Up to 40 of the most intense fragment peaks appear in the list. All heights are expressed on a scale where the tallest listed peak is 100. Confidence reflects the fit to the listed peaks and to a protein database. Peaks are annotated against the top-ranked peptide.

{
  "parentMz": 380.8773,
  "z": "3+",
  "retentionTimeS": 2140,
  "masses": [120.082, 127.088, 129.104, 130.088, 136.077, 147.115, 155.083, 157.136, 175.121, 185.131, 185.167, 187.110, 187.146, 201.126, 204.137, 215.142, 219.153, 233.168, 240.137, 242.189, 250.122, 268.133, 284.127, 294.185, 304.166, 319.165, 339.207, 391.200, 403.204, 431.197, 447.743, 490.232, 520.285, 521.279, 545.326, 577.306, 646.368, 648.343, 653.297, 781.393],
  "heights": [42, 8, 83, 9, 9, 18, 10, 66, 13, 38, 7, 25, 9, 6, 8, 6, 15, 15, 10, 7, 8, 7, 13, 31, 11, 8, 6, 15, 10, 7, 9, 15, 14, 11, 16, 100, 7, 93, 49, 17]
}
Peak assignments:
- 175.121: y1
- 304.166: y2
- 490.232: y4
- 653.297: y5
- 781.393: y6
- 391.200: y6++
- 447.743: y7++
- 521.279: y8++
- 219.153: a2
- 120.082: immonium F
- 136.077: immonium Y
Proposed peptide: VFLKYGEER
Conf.: near certain, 99%
Molecular formula: C53H81N13O15
Monoisotopic mass: 1139.5975 Da
Precursor error: +11.0 ppm
Explained intensity: 24%
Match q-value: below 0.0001
Taxon: Leuconostoc gelidum
Stretches of unproven order: G6-E7
Likely also present: LAGPEFK, 2+, precursor 381.22. Ions: y1 147.115, b2 185.131, y2 294.185, b4 339.207, y4 520.285, y5 577.306, y6 648.343

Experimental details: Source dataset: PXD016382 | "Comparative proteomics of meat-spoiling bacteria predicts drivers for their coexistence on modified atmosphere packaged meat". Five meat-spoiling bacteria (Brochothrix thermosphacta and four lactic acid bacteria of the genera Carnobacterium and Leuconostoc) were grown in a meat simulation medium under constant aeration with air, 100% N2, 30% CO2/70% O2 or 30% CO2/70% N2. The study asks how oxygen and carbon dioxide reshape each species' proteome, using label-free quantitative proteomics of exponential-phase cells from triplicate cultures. The sample: material: bacterial cells; medium: meat simulation medium; time: exponential growth phase. Enzyme: trypsin. Instrument: Q Exactive HF-X, HCD.